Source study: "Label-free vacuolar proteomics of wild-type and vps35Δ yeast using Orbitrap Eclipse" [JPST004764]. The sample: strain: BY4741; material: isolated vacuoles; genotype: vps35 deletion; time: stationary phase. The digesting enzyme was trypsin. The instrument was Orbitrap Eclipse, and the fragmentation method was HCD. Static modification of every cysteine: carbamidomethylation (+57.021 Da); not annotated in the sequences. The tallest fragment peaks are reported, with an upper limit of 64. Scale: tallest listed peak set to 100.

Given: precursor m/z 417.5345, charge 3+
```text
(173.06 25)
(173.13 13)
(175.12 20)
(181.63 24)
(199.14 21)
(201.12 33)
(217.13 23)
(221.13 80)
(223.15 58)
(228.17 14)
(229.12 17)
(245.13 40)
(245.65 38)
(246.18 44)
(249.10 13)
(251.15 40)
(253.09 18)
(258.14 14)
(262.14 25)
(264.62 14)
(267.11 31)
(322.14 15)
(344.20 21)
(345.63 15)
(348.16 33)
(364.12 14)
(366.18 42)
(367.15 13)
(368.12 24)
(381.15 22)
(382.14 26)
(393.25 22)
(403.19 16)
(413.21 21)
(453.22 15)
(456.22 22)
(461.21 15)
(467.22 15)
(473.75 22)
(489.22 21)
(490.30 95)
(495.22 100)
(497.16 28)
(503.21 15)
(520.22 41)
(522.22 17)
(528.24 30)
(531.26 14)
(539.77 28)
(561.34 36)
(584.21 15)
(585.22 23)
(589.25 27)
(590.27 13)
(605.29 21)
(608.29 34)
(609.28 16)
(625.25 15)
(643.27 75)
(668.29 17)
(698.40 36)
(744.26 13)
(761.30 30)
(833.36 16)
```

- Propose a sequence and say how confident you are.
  {"GDNEHHAPFVK": "99%"}

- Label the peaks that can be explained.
  y2 246.18, y3 393.25, y4 490.30, y4++ 245.65, y5 561.34, y6 698.40, y9++ 539.77, b2 173.06, b6++ 345.63, b7 761.30, b7++ 381.15, b9++ 503.21, y2-H2O 228.17, y8-H2O++ 473.75, y9-NH3++ 531.26, b7-NH3 744.26, internal PFV 344.20

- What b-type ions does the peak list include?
  b2, b6, b7 and b9.

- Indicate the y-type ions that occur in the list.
  y2, y3, y4, y5, y6 and y9.

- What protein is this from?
  Vacuolar amino acid transporter 7 (AVT7, P40501), residues 380 to 390.